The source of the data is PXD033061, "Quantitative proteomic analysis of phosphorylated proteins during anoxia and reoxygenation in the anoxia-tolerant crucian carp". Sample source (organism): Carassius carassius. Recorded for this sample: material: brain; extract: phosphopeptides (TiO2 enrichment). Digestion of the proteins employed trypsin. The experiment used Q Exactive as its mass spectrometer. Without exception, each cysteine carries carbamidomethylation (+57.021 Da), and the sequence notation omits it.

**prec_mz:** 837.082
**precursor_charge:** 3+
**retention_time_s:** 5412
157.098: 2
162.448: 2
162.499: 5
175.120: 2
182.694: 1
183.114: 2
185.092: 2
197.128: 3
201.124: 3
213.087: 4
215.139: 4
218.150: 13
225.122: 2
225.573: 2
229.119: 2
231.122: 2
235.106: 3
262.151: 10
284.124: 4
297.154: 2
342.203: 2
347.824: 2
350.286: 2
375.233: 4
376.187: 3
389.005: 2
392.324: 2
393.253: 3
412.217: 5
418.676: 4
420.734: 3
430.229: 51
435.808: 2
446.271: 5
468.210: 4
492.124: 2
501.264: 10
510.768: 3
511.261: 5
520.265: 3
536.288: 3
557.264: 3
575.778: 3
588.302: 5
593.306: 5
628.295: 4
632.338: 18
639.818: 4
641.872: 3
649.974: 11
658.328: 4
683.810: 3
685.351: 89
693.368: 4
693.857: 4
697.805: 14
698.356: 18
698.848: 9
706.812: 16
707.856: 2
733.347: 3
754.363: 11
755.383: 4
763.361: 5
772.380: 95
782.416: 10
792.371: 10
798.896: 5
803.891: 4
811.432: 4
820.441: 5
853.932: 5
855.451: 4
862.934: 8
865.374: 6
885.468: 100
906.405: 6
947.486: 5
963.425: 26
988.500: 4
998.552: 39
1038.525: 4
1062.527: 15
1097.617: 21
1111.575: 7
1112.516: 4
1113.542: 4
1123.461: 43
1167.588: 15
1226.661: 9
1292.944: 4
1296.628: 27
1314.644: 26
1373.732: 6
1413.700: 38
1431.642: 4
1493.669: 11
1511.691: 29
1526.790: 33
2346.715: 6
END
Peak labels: 218.150 y2 +AK; 430.229 y4 +PD; 501.264 y5 +A; 588.302 y6 +S; 685.351 y7 +P; 772.380 y8 +S; 885.468 y9 +L; 998.552 y10 +I; 1097.617 y11 +V; 1226.661 y12 +E; 1373.732 y13 +F; 706.812 b12 2+; 1511.691 b13 +V; 201.124 y2-NH3; 412.217 y4-H2O; 225.122 b2-H2O; 782.416 b7-H3PO4; 1038.525 b10-H3PO4; 593.306 b11-H3PO4 2+; 1314.644 b12-H3PO4; 697.805 b12-H2O 2+; 1413.700 b13-H3PO4; 1493.669 b13-H2O; 1526.790 b14-H3PO4; 803.891 b14-H2O 2+; 820.441 b15-H3PO4 2+; 215.139 a2; 157.098 int(SP-CO); 185.092 int(SP); 213.087 int(PD); 229.119 int(LD); 284.124 int(APD); 342.203 int(EVI); 376.187 int(FEV); 468.210 int(PSAPD)
Top candidate: ELDKRAS(+79.97)GQAFEVILSPSAPDAK
Assignment confidence: 99%
Modified residues: phosphorylation on S7 | Matched intensity: 62% | Bonds covered: 11 of 22 | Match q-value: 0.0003 | Source protein: Stathmin (LOC113116145, A0A6P6R2A7) | Location: 11-33 | Neutral mass: 2508.224 Da | Residues whose order the peaks leave open: E1-A10, P20-D21, A22-K23